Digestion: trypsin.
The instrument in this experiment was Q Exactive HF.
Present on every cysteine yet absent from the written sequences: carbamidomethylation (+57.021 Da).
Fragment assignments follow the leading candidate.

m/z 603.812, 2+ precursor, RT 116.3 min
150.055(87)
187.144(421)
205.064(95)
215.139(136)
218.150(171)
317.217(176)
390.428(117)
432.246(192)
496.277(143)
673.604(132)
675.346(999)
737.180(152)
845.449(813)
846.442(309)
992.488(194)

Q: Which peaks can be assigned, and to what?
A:
  187.144 a2
  205.064 internal-M[Oxidation]G
  215.139 b2
  218.150 y2
  317.217 y3
  432.246 y4
  675.346 y6
  845.449 y8
  992.488 y9

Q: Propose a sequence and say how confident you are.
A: {"LTM[Oxidation]GLGWDVAK": "high, 99%"}

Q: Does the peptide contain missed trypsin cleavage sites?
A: None were missed.

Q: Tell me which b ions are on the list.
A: b2.

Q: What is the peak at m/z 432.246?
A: m/z 432.246 is y4: the last 4 residues (DVAK), charge 1+.